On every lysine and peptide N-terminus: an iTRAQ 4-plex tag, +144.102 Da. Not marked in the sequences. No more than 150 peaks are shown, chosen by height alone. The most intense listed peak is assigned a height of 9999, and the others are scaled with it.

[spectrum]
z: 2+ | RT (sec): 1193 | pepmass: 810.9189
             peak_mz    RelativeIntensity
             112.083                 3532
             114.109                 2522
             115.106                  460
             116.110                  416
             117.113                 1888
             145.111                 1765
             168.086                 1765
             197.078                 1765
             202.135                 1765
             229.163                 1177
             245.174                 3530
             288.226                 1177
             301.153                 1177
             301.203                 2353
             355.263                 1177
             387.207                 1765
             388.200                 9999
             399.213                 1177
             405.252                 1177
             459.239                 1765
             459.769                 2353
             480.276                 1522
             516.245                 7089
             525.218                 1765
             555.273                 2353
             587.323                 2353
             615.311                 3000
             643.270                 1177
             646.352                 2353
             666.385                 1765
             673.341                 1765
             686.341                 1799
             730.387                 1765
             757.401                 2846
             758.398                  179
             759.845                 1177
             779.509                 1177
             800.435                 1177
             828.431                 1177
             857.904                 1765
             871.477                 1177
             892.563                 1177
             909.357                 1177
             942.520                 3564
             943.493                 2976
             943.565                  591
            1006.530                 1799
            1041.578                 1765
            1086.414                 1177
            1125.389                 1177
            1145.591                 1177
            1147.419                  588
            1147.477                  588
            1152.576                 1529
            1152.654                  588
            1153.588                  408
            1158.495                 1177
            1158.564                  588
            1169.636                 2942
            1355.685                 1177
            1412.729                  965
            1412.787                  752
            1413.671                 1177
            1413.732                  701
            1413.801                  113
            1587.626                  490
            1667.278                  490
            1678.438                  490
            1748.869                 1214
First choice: GADQVAAAM(+15.99)GIFGPR
Confidence: very high, 99%
Molecular formula: C67[13C]3H113N20[15N]O21S; Calculated mass: 1619.8212 Da; Mass error: +1.3 ppm; Taxon: Corchorus olitorius; Neutral mass: 1619.823 Da
Identified fragments: tag reporter (114.109), tag reporter (115.106), tag reporter (116.110), tag reporter (117.113), intact tag (145.111), b1 (202.135), a2 (245.174), b3 (388.200), y4-NH3 (459.239), b4 (516.245), a5 (587.323), b5 (615.311), y6 (646.352), b6 (686.341), b7 (757.401), b7 isotope (758.398), a8 (800.435), b8 (828.431), y9-CH4SO (871.477), y10-CH4SO (942.520), y10 (1006.530), y11-CH4SO (1041.578), b11 (1145.591), y12-CH4SO (1169.636)

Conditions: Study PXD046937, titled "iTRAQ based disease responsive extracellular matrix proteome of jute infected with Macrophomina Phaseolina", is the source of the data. Material from Corchorus olitorius was analysed. Protein cleavage by trypsin. Instrument: TripleTOF 6600.